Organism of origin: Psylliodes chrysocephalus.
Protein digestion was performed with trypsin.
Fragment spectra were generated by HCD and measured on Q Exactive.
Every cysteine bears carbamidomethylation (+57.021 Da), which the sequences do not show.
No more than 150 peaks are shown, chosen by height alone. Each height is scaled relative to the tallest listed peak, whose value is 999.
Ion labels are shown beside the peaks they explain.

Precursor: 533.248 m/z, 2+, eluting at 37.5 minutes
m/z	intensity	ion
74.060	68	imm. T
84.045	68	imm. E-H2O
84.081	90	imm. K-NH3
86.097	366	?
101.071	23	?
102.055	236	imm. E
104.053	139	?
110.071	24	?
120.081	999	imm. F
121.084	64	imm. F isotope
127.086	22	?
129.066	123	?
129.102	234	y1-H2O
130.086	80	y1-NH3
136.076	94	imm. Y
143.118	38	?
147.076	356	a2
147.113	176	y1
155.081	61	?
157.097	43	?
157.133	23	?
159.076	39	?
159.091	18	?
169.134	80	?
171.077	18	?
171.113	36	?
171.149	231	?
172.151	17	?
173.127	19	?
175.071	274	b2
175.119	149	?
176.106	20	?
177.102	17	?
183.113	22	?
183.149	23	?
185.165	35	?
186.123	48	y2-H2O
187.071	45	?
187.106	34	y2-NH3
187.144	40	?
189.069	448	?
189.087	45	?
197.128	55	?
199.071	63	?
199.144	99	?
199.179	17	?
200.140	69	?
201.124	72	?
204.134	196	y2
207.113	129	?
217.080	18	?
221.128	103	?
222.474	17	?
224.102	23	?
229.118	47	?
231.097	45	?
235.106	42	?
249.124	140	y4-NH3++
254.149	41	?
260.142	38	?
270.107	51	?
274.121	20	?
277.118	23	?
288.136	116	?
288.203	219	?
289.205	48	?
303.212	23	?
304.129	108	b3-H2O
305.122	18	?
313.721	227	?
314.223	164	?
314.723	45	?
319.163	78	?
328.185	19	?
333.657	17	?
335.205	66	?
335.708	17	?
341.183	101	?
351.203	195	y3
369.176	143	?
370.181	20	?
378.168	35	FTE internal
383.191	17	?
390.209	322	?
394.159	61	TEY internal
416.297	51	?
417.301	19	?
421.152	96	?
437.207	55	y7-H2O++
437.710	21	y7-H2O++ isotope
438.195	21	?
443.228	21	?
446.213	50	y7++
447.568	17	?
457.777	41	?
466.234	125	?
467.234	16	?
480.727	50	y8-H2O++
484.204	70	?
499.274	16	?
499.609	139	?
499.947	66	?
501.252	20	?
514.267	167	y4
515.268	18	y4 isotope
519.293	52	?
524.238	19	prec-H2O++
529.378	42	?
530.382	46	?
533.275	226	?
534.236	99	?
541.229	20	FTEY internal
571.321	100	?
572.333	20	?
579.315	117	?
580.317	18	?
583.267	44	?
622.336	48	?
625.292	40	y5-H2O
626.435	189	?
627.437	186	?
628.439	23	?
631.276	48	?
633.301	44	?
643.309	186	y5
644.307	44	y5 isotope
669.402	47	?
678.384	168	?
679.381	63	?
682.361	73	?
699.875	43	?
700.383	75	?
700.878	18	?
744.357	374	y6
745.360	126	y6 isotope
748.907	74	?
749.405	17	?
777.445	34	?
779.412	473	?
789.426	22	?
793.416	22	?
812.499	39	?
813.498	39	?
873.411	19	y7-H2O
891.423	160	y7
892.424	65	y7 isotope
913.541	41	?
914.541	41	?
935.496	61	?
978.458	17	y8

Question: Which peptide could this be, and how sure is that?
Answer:
- SSFTEYFGK (0.99)
Looks chimeric with: MGVPYCIVK, 2+, precursor 533.78. Ions: b2 at 189.07; b3 at 288.14; y4 at 519.29; y5 at 682.36; y6 at 779.41; y8 at 935.50